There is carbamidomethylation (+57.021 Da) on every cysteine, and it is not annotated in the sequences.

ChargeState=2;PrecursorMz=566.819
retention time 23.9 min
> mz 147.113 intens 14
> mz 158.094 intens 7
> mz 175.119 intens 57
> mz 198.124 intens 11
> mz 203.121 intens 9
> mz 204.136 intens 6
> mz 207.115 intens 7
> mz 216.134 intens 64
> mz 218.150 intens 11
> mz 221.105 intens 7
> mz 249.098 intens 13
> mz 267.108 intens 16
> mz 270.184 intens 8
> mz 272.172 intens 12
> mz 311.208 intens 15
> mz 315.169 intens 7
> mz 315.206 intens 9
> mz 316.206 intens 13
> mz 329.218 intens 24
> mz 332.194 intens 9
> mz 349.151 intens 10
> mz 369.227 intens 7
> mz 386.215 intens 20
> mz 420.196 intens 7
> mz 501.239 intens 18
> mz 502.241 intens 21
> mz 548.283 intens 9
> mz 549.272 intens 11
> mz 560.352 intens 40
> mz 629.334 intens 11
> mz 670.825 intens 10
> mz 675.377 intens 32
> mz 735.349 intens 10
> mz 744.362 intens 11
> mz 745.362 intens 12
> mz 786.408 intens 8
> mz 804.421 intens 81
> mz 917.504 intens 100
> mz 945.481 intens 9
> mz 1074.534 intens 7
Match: SKIEDGTVKR 99%
PTMs: none
Formula: C47H85N15O17
Calculated monoisotopic mass: 1131.6248 Da
Share of listed intensity explained: 58%
Bonds covered: 5 of 9
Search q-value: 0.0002
Neutral mass: 1131.623 Da
Assignments:
> mz 147.113 intens 14 <unknown>
> mz 158.094 intens 7 <y1-NH3>
> mz 175.119 intens 57 <y1>
> mz 198.124 intens 11 <b2-H2O>
> mz 203.121 intens 9 <unknown>
> mz 204.136 intens 6 <unknown>
> mz 207.115 intens 7 <unknown>
> mz 216.134 intens 64 <b2>
> mz 218.150 intens 11 <unknown>
> mz 221.105 intens 7 <unknown>
> mz 249.098 intens 13 <unknown>
> mz 267.108 intens 16 <unknown>
> mz 270.184 intens 8 <unknown>
> mz 272.172 intens 12 <unknown>
> mz 311.208 intens 15 <b3-H2O>
> mz 315.169 intens 7 <unknown>
> mz 315.206 intens 9 <unknown>
> mz 316.206 intens 13 <unknown>
> mz 329.218 intens 24 <b3>
> mz 332.194 intens 9 <unknown>
> mz 349.151 intens 10 <unknown>
> mz 369.227 intens 7 <unknown>
> mz 386.215 intens 20 <unknown>
> mz 420.196 intens 7 <unknown>
> mz 501.239 intens 18 <unknown>
> mz 502.241 intens 21 <unknown>
> mz 548.283 intens 9 <unknown>
> mz 549.272 intens 11 <unknown>
> mz 560.352 intens 40 <y5>
> mz 629.334 intens 11 <unknown>
> mz 670.825 intens 10 <unknown>
> mz 675.377 intens 32 <y6>
> mz 735.349 intens 10 <unknown>
> mz 744.362 intens 11 <unknown>
> mz 745.362 intens 12 <unknown>
> mz 786.408 intens 8 <y7-H2O>
> mz 804.421 intens 81 <y7>
> mz 917.504 intens 100 <y8>
> mz 945.481 intens 9 <unknown>
> mz 1074.534 intens 7 <unknown>
Another precursor seems to contribute: VKEHQESLDKDNPR [z=3] - 272.17 -> y2, 386.22 -> y3, 501.24 -> y4, 629.33 -> y5, 744.36 -> y6

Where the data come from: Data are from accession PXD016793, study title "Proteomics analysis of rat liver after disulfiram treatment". The sample is from Rattus norvegicus. The proteins were cleaved with trypsin. These are HCD spectra acquired on Q Exactive.